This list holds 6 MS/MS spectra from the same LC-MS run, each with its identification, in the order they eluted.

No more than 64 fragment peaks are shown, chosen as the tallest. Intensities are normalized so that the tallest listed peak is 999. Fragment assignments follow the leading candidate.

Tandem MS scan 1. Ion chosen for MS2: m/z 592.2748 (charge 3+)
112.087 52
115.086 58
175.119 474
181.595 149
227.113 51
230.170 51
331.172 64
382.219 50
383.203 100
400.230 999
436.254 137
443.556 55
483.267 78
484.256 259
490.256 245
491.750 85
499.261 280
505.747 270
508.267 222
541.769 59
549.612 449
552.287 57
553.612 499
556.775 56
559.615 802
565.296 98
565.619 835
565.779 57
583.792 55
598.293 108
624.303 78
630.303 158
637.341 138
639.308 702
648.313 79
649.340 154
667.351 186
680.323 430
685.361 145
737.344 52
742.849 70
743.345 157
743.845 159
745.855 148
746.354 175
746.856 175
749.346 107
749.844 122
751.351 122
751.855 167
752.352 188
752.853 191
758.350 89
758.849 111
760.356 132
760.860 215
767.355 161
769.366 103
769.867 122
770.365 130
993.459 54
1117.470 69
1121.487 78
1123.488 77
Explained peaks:
m/z 112.09: Imm-R-NH3
m/z 175.12: y1
m/z 331.17: SSR internal
m/z 382.22: y3-H2O
m/z 383.20: y3-NH3
m/z 400.23: y3
m/z 436.25: b1
m/z 483.27: y4-H3PO4
m/z 499.26: y9-H3PO4++
m/z 505.75: b6++
m/z 556.78: y10-H3PO4++
m/z 559.62: precursor-H3PO4+++
m/z 565.30: b2
m/z 639.31: b9-H3PO4++
m/z 667.35: y6-H3PO4
m/z 680.32: b3
m/z 749.35: b4-H2O
m/z 767.36: b4
m/z 993.46: b6-NH3
Candidate peptides:
1. (tmtpro)-MEDSSRPST(ph)PQR (95%)
Calculated mass: 1773.8042 Da; Error: -0.9 ppm; Protein: Leiomodin-2 (Lmod2, Q3UHZ5)

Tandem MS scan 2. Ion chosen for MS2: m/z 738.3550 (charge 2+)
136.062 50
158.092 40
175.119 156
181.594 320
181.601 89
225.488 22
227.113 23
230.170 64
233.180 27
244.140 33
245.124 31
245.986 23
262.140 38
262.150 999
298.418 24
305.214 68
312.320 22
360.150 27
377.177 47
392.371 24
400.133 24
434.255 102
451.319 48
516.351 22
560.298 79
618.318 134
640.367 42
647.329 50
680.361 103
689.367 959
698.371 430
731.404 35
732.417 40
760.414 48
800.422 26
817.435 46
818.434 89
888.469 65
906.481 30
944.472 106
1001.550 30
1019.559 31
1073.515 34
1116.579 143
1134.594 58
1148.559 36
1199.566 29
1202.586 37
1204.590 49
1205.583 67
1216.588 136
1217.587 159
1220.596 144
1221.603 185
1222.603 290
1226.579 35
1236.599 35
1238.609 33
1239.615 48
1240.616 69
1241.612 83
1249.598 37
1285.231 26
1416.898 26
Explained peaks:
m/z 158.09: y1-NH3
m/z 175.12: y1
m/z 244.14: y2-H2O
m/z 245.12: y2-NH3
m/z 262.15: y2
m/z 305.21: intact tag
m/z 360.15: y3-NH3
m/z 377.18: y3
m/z 434.26: b1
m/z 560.30: b3-H3PO4
m/z 618.32: y6
m/z 647.33: b4-H3PO4
m/z 689.37: precursor-H3PO4++
m/z 731.40: y7
m/z 760.41: b5-H3PO4
m/z 800.42: y8-H2O
m/z 817.44: b6-H3PO4
m/z 818.43: y8
m/z 888.47: b7-H3PO4
m/z 944.47: y10-H3PO4
m/z 1001.55: b8-H3PO4
m/z 1116.58: b9-H3PO4
Candidate peptides:
1. (tmtpro)-EGS(ph)SIGAIDSR (98%)
Calculated mass: 1474.6989 Da; Error: -2.4 ppm; Protein: Citrate synthase, mitochondrial (Cs, Q9CZU6)

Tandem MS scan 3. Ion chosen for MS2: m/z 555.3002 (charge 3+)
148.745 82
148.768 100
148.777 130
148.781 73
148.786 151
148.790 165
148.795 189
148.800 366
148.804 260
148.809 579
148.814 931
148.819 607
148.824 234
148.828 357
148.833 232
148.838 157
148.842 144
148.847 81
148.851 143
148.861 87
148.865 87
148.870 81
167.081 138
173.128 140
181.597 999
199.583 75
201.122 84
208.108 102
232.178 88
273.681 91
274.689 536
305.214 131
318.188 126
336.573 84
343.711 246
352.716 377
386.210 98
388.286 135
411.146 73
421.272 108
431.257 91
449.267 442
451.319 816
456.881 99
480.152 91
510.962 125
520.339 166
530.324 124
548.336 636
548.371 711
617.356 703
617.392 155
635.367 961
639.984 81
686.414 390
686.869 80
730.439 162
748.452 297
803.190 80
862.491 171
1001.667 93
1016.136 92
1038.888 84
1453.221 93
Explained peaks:
m/z 173.13: SL-CO internal
m/z 201.12: SL internal
m/z 274.69: y2++
m/z 305.21: intact tag
m/z 352.72: y4-H3PO4++
m/z 421.27: a2
m/z 431.26: b2-H2O
m/z 449.27: b2
m/z 451.32: y1
m/z 520.34: a3
m/z 530.32: b3-H2O
m/z 548.34: b3
m/z 548.37: y2
m/z 617.36: b4-H2O
m/z 617.39: y3-H3PO4
m/z 635.37: b4
m/z 730.44: b5-H2O
m/z 748.45: b5
m/z 862.49: b6
Candidate peptides:
1. (tmtpro)-GSVSLNSS(ph)PK(tmtpro) (95%)
Calculated mass: 1662.8839 Da; Error: -3.1 ppm; Protein: Mitogen-activated protein kinase kinase kinase 20 (Map3k20, Q9ESL4)

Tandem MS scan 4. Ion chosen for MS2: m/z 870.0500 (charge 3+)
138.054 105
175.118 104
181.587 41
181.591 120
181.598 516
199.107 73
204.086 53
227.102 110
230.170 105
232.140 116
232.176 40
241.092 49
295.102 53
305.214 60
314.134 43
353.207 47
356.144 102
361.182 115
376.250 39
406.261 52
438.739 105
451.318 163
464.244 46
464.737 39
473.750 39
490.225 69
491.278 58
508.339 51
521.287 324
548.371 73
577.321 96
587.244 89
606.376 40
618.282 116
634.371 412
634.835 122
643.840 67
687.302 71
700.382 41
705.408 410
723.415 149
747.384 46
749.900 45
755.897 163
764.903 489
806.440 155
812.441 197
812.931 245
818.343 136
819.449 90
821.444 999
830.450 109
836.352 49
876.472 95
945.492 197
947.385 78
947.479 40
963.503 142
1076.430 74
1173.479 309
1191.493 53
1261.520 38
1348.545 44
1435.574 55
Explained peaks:
m/z 175.12: y1
m/z 232.14: y2
m/z 305.21: intact tag
m/z 314.13: SPE internal
m/z 356.14: PEE internal
m/z 361.18: y3
m/z 406.26: b1
m/z 490.23: y4
m/z 521.29: b2
m/z 587.24: y11-H3PO4++
m/z 606.38: a3
m/z 618.28: y6
m/z 634.37: b3
m/z 687.30: y7-H3PO4
m/z 705.41: b4
m/z 818.34: y8-H3PO4
m/z 819.45: b5
m/z 876.47: b6
m/z 945.49: b7-H2O
m/z 947.39: y9-H3PO4
m/z 963.50: b7
m/z 1076.43: y10-H3PO4
m/z 1173.48: y11-H3PO4
Candidate peptides:
1. (tmtpro)-TDLANGSLSSSPEEMS(ph)GAEEGR (95%)
Calculated mass: 2607.1332 Da; Error: -1.9 ppm; Protein: DDB1- and CUL4-associated factor 8 (Dcaf8, Q8N7N5)

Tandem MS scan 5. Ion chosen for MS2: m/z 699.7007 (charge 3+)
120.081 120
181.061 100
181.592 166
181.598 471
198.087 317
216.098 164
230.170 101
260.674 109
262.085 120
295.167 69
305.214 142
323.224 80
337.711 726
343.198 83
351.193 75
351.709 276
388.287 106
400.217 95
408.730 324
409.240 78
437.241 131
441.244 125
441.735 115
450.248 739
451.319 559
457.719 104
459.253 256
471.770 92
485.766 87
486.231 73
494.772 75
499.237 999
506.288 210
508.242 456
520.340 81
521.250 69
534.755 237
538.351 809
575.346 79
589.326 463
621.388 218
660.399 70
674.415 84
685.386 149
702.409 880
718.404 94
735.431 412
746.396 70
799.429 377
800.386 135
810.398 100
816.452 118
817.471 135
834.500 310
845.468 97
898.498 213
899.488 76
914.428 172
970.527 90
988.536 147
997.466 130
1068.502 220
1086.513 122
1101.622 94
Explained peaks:
m/z 260.67: y2-H2O++
m/z 305.21: intact tag
m/z 343.20: y3++
m/z 400.22: y4++
m/z 441.24: y5-NH3++
m/z 451.32: y1
m/z 506.29: b2
m/z 520.34: y2-H2O
m/z 538.35: y2
m/z 589.33: b3-H3PO4
m/z 621.39: y3-CH4SO
m/z 685.39: y3
m/z 702.41: b4-H3PO4
m/z 735.43: y4-CH4SO
m/z 799.43: y4
m/z 800.39: b4
m/z 816.45: b5-H3PO4
m/z 834.50: y5-CH4SO
m/z 898.50: y5
m/z 914.43: b5
m/z 988.54: b7-H3PO4
m/z 997.47: b6-H2O
m/z 1068.50: b7-H2O
m/z 1086.51: b7
m/z 1101.62: b8-H3PO4
Candidate peptides:
1. (tmtpro)-SNT(ph)LNTAIVNM(ox)SK(tmtpro) (95%)
Calculated mass: 2096.0834 Da; Error: -1.5 ppm; Protein: Catenin alpha-3 (Ctnna3, Q65CL1)

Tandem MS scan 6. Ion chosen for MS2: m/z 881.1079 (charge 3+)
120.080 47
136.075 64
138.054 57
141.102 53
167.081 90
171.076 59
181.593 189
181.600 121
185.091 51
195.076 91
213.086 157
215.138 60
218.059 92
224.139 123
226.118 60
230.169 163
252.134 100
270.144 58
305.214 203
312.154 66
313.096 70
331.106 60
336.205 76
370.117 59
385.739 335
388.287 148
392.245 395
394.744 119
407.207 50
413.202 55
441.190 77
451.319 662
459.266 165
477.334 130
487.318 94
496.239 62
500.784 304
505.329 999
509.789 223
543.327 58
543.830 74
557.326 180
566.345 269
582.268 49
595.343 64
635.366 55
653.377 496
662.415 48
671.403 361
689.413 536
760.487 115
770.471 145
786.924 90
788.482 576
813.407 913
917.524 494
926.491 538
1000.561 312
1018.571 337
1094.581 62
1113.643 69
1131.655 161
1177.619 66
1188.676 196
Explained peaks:
m/z 167.08: PS-H2O internal
m/z 185.09: PS internal
m/z 215.14: TL internal
m/z 218.06: GC(cam) internal
m/z 305.21: intact tag
m/z 392.25: b1
m/z 407.21: y4++
m/z 413.20: PSVE internal
m/z 451.32: y1
m/z 477.33: a2
m/z 487.32: b2-H2O
m/z 505.33: b2
m/z 566.35: y2
m/z 635.37: y3-H2O
m/z 653.38: y3
m/z 671.40: b4-H2O
m/z 689.41: b4
m/z 760.49: a5
m/z 770.47: b5-H2O
m/z 788.48: b5
m/z 813.41: y4
m/z 917.52: b6
m/z 926.49: y5
m/z 1000.56: b7-H2O
m/z 1018.57: b7
m/z 1094.58: y7-H3PO4
m/z 1113.64: b8-H2O
m/z 1131.66: b8
m/z 1188.68: b9
Candidate peptides:
1. (tmtpro)-SLPSVETLGC(cam)TS(ph)VIC(cam)SDK(tmtpro) (85%)
2. (tmtpro)-SLPSVETLGC(cam)T(ph)SVIC(cam)SDK(tmtpro) (10%)
The site of the modification is ambiguous.
Calculated mass: 2640.3037 Da; Error: -0.7 ppm

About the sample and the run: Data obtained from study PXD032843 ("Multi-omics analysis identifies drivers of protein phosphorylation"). Sampled organism(s): Mus musculus. Conditions of this sample: strain: Collaborative Cross strains (mixed in multiplex); material: heart; treatment: fasted 6 hours; extract: Fe-NTA phosphopeptide enrichment; multiplexed samples: male and female mice of 58 Collaborative Cross strains plus pooled reference. The proteins were cleaved with trypsin. For these spectra the fragmentation method was HCD.